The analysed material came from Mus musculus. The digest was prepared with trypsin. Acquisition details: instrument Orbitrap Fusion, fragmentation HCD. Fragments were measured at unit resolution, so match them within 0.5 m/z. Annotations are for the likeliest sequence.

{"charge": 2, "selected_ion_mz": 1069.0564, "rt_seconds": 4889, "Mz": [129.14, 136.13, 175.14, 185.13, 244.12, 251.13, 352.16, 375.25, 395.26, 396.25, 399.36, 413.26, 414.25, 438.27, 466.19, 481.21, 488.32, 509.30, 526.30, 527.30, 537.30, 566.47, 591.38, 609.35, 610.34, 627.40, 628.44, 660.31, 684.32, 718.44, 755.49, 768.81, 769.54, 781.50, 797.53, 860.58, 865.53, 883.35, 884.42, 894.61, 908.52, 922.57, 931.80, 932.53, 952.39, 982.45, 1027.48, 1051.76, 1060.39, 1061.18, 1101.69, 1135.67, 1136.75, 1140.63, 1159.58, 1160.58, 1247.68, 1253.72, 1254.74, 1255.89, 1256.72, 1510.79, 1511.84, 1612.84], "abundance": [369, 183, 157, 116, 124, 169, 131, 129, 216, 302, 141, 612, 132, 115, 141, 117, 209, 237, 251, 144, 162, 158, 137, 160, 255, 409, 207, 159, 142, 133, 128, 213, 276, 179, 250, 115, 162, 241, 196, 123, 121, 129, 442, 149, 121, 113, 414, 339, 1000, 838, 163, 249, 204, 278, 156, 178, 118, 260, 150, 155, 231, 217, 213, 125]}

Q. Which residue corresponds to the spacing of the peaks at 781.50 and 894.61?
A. The gap amounts to 113.11; the matching residue is leucine or isoleucine (L/I) at residue mass 113.08.

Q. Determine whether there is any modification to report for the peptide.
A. No, none.

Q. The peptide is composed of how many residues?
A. 18 amino acid residues.

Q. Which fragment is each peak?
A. y1 at 175.14, y3 at 375.25, y7 at 781.50, y8 at 894.61, y10 at 1135.67, y13 at 1510.79, y16²⁺ at 931.80, b3 at 413.26, b4 at 526.30, b5 at 627.40, y2-H2O at 244.12, b3-H2O at 395.26, b3-NH3 at 396.25, b4-NH3 at 509.30, b5-H2O at 609.35, b5-NH3 at 610.34, p-H2O²⁺ at 1060.39, Y immonium at 136.13, b3+i at 414.25, b5+i at 628.44, y10+i at 1136.75, y13+i at 1511.84

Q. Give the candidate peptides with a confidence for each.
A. {"QFHITPYDIQIGYSVLSR": "99%"}